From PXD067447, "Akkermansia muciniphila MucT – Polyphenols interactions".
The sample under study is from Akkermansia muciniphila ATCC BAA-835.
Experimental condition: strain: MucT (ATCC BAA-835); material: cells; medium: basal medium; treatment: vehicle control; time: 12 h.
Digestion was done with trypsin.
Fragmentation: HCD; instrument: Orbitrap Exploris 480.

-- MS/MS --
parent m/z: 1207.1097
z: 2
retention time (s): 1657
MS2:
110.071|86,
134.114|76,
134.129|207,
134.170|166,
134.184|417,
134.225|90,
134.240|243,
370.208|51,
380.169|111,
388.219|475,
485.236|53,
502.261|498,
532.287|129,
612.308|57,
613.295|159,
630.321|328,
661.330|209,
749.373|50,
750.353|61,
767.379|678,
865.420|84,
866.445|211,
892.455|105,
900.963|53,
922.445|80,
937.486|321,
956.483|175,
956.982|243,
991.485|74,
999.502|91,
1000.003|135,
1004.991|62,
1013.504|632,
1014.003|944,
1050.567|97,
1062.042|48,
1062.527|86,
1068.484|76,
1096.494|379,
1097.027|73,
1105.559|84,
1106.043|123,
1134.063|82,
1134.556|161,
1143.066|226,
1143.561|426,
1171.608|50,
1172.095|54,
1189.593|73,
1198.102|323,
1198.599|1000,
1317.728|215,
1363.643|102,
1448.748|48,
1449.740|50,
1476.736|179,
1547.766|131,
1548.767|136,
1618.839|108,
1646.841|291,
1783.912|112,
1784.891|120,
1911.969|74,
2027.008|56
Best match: RVFEEGFGC[Propionamide]PGLIAVHQNPSGK
Conf.: 90%
Modifications: propionamide on C9 | Elemental formula: C107H165N31O31S | Error: +1.7 ppm | Share of listed intensity explained: 76% | Bond coverage: 15 of 21 | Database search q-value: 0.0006 | Measured neutral mass: 2412.205 Da
Identified fragments: {"precursor-NH3^2+": 1198.599, "b18^2+ iso1": 1014.003, "y7": 767.379, "b18^2+": 1013.504, "y5": 502.261, "y4": 388.219, "b9": 1096.494, "y6": 630.321, "precursor-H2O^2+": 1198.102, "y9": 937.486, "b15": 1646.841, "b17^2+ iso1": 956.982, "y13": 1317.728, "y8": 866.445, "b5": 661.330, "b13": 1476.736, "b17^2+": 956.483, "b21^2+ iso1": 1134.556, "y6-NH3": 613.295, "b14 iso1": 1548.767, "b14": 1547.766, "b4": 532.287, "b16": 1783.912, "internal-HQN": 380.169, "a15": 1618.839, "b16^2+": 892.455, "b12": 1363.643, "y10": 1050.567, "H immonium": 110.071, "b20^2+": 1105.559, "b7": 865.420, "b21^2+": 1134.063, "b8": 922.445, "b17": 1911.969, "b20-NH3^2+": 1097.027, "b18-NH3^2+": 1004.991, "y7-NH3": 750.353, "y6-H2O": 612.308, "y5-NH3": 485.236, "y4-H2O": 370.208, "y7-H2O": 749.373, "b19^2+": 1062.042}